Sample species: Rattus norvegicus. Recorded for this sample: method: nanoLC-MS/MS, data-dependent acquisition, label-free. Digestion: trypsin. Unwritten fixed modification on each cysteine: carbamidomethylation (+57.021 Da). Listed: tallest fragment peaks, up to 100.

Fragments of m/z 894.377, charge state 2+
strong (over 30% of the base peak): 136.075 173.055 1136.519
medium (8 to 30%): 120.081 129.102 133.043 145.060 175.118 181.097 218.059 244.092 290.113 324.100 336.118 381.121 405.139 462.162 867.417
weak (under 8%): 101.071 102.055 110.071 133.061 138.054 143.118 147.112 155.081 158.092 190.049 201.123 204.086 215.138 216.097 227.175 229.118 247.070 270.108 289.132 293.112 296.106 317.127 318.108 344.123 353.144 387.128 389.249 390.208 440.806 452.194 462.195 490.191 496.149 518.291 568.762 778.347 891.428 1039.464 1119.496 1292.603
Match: [Carbamyl]-EYCGVPGDGYEELTR, probability 0.90
Calculated monoisotopic mass: 1786.7468 Da
Intensity explained: 66%
Bond coverage: 9 of 14
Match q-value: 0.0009
Source protein: Protein AMBP (Ambp, Q64240)
Residues: 334-348
Species: Rattus norvegicus
Neutral mass: 1786.739 Da
Stretches of unproven order: G4-V5, G7-D8, G9-E11, L13-T14
Explained peaks: 102.055 is E immonium, 133.043 is C(cam) immonium, 136.075 is Y immonium, 145.060 is a1+, 155.081 is int. PG, 158.092 is y1-NH3+, 173.055 is b1+, 175.118 is y1+, 215.138 is int. LT, 218.059 is int. CG, 270.108 is int. PGD, 293.112 is int. YE, 296.106 is int. YC-CO, 317.127 is int. CGV, 318.108 is b2-H2O+, 324.100 is int. YC, 336.118 is b2+, 381.121 is int. YCG, 389.249 is y3+, 490.191 is int. PGDGY, 496.149 is b3+, 518.291 is y4+, 568.762 is y10++, 867.417 is y7+, 1039.464 is y9+, 1119.496 is y10-NH3+, 1136.519 is y10+, 1292.603 is y12+